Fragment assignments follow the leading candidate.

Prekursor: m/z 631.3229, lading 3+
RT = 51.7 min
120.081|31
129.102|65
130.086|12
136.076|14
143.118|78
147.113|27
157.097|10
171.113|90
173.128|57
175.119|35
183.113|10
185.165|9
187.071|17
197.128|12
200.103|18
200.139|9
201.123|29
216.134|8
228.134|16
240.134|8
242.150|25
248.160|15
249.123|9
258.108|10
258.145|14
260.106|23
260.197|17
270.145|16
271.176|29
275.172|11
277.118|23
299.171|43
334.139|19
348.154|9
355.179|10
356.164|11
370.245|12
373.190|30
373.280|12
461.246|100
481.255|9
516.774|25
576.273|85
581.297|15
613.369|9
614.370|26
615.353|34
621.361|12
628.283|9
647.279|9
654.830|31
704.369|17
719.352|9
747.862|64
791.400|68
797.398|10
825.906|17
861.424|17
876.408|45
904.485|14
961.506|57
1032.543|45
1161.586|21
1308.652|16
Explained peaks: 175.12 [y1] | 461.25 [y4] | 576.27 [y5] | 704.37 [y6] | 791.40 [y7] | 904.49 [y8] | 961.51 [y9] | 481.26 [y9^2] | 1032.54 [y10] | 516.77 [y10^2] | 1161.59 [y11] | 581.30 [y11^2] | 1308.65 [y12] | 654.83 [y12^2] | 719.35 [y13^2] | 747.86 [y14^2] | 797.40 [y15^2] | 825.91 [y16^2] | 861.42 [y17^2] | 171.11 [b2] | 242.15 [b3] | 299.17 [b4] | 143.12 [a2] | 271.18 [a4] | 129.10 [GV-28 internal] | 157.10 [GV internal] | 173.13 [IS-28 internal] | 183.11 [IS-18 internal] | 187.07 [GE internal] | 200.10 [AAG internal] | 201.12 [IS internal] | 216.13 [SK internal] | 228.13 [AGV internal] | 240.13 [GIS-18 internal] | 249.12 [EF-28 internal] | 258.11 [EAG internal] | 258.15 [GIS internal] | 277.12 [EF internal] | 334.14 [GEF internal] | 348.15 [FEA internal] | 120.08 [imm(F)]
Call: VAAGVGEFEAGISKN[+0.9840]GQTR 0.99
Monoisotopic mass: 1890.9436 Da
Precursor mass error: +1.8 ppm
Matched intensity: 77%
Neutral mass: 1890.947 Da

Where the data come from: Biological source: Homo sapiens. The sample: clinical group: histologically normal; time: fetal; material: liver; extract: basic reversed-phase peptide fractionation; method: basic reversed-phase fractionation, LTQ Orbitrap Elite; fraction: 25. The method of fragmentation was HCD.